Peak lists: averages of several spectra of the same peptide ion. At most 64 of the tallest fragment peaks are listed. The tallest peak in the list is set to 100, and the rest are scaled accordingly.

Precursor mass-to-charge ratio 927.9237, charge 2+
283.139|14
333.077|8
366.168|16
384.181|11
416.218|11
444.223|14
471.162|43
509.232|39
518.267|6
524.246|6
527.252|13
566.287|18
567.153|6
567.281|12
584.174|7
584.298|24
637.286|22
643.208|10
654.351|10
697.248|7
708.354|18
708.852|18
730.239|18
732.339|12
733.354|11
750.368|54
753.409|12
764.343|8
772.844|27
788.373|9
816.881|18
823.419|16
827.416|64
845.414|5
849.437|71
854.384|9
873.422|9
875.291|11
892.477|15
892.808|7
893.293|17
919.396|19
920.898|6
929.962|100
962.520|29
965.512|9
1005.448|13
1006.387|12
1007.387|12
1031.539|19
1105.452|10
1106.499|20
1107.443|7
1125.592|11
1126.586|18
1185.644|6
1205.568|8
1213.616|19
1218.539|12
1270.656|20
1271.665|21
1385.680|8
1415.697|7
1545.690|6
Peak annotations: a_2 = 283.139, internal C(cam)GD = 333.077, y_7-H2O^2+ = 416.218, b_3 = 471.162, y_4 = 509.232, y_5 = 637.286, b_5 = 643.208, b_6 = 730.239, y_6-NH3 = 733.354, y_6 = 750.368, y_13-NH3^2+ = 764.343, y_13^2+ = 772.844, y_7 = 849.437, y_14^2+ = 854.384, b_7-H2O = 875.291, b_7 = 893.293, precursor-NH3^2+ = 919.396, y_8 = 962.520, b_8 = 1006.387, b_8 iso1 = 1007.387, b_9 = 1105.452, y_9 = 1125.592, b_10 = 1218.539
First choice: FYC(cam)GDSYIVLQTTC(cam)K [confident, 99%]
Formula: C82H123N19O26S2 | Monoisotopic mass: 1853.8328 Da | Matched intensity: 43% | Backbone bonds with an ion: 10 of 14 | Order not fixed by the main ion series: G4-D5, T12-K15

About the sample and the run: Biological source: Zea mays. The method of fragmentation was CID.